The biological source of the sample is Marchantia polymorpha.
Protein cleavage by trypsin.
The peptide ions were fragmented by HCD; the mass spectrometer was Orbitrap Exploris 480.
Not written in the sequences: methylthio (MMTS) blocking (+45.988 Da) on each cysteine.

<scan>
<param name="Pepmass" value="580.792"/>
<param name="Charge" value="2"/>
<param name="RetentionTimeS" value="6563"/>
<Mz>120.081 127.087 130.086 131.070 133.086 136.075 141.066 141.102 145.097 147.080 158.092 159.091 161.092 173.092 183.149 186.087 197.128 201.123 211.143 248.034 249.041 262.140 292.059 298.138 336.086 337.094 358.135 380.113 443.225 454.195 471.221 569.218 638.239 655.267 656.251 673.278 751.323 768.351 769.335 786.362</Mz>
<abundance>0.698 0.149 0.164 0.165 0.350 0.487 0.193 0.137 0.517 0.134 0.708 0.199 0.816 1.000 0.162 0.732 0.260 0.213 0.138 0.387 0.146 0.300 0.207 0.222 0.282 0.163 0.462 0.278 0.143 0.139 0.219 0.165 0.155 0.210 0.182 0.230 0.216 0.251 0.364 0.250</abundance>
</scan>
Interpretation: NAGDIDSLLTAA
Probability: 0.99
Lower-ranked matches: none in contention
Calculated monoisotopic mass: 1159.5721 Da; Share of listed intensity explained: 57%; Bond coverage: 7 of 11; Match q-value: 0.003; Species: Marchantia polymorpha; Precursor neutral mass: 1159.569 Da; Residues whose order the peaks leave open: N1-A2, G3-D4, D6-S7
Fragment assignments: internal-TA 173.092, y2 161.092, b2 186.087, a2 158.092, internal-TA-CO 145.097, b4 358.135, b8-NH3 769.335, y3 262.140, b8-H2O 768.351, b8 786.362, b7 673.278, b5 471.221, internal-SL 201.123, b7-H2O 655.267, b7-NH3 656.251, b6-NH3 569.218, a5 443.225, b5-NH3 454.195